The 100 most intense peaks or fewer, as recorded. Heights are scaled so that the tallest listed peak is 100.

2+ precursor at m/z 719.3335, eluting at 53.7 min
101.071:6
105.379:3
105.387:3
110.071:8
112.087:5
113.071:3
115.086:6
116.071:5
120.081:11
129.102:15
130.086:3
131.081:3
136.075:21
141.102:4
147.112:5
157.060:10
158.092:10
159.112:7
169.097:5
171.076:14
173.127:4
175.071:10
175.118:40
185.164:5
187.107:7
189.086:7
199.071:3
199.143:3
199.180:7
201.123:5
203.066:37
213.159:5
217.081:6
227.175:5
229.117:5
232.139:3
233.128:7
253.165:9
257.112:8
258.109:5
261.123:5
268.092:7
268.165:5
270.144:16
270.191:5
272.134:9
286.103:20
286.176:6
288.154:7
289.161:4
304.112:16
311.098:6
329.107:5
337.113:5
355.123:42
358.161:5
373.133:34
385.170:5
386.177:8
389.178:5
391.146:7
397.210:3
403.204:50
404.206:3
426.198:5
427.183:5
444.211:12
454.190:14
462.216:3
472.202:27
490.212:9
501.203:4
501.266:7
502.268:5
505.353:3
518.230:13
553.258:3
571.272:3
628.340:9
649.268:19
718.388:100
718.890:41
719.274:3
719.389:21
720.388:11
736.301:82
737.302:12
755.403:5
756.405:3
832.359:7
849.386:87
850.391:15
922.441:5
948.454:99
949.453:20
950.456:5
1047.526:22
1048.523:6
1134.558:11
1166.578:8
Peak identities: y1 +R at 175.118, y3 +NN at 403.204, y4 +D at 518.230, y5 +M at 649.268, y6 +S at 736.301, y7 +L at 849.386, y8 +V at 948.454, y9 +V at 1047.526, y10 +S at 1134.558, b2 +SD at 203.066, b3 +T at 304.112, b4 +S at 391.146, b5 +V at 490.212, y1-17 at 158.092, y2-17 at 272.134, y3-17 at 386.177, y4-17 at 501.203, y7-17 at 832.359, b3-18 at 286.103, b4-18 at 373.133, b5-18 at 472.202, b6-18 at 571.272, a2 at 175.071, a5 at 462.216, int(SV-28) at 159.112, int(SV-18) at 169.097, int(TS-18) at 171.076, int(LS-28) at 173.127, int(VL-28) at 185.164, int(SV) at 187.107, int(TS) at 189.086, int(DT-18) at 199.071, int(VV) at 199.143, int(LS) at 201.123, int(VL) at 213.159, int(DT) at 217.081, int(SVV-18) at 268.165, int(TSV-18) at 270.144, int(SVV) at 286.176, int(TSV) at 288.154, immonium R-17 at 112.087, y3 M+1 at 404.206, y6 M+1 at 737.302, y7 M+1 at 850.391, y8 M+1 at 949.453, y8 M+2 at 950.456, y9 M+1 at 1048.523
Best candidate: SDTSVVLSMDNNR (99%)
PTMs: none; Formula: C56H96N18O24S; Theoretical neutral mass: 1436.6566 Da; Matched intensity: 61%; Bonds covered: 10 of 12; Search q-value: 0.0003; Observed mass: 1436.652 Da

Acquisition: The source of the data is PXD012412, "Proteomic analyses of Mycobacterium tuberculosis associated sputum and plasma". Organisms in this study: Mycobacterium tuberculosis and Homo sapiens. The sample: extract: FASP tryptic digest. Protein cleavage by trypsin. The instrument was Q Exactive, and the fragmentation method was HCD.